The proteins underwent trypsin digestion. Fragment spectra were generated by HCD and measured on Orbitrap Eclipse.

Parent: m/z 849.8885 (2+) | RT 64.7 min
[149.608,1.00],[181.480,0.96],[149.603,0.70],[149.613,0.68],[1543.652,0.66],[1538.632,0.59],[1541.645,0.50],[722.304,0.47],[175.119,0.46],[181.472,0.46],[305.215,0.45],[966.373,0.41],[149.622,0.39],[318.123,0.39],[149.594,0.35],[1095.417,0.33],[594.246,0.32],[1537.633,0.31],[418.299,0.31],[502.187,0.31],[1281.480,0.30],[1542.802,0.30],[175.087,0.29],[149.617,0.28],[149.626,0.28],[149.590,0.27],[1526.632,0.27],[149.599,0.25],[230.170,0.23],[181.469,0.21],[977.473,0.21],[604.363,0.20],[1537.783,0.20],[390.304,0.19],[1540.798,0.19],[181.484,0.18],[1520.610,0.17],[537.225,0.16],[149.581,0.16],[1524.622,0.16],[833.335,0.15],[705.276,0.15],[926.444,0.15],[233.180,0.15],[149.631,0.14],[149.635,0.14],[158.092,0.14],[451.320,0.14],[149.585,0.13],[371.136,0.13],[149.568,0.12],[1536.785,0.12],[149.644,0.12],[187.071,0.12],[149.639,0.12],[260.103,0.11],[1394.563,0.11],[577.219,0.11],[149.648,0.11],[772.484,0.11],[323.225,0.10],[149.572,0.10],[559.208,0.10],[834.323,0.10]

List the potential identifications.
(+304.21)-LGEEDEQGW(+15.99)C(+57.02)R (highly likely)

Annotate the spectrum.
{"722.30": "y5", "175.12": "y1", "305.22": "whole tag", "966.37": "y7", "318.12": "y2-NH3", "1095.42": "y8", "594.25": "y4", "418.30": "b1", "1281.48": "y10", "977.47": "b6", "604.36": "b3", "390.30": "a1", "537.23": "y3", "833.34": "y6-H2O", "705.28": "y5-NH3", "158.09": "y1-NH3", "577.22": "y4-NH3", "834.32": "y6-NH3"}

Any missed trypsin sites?
There are none.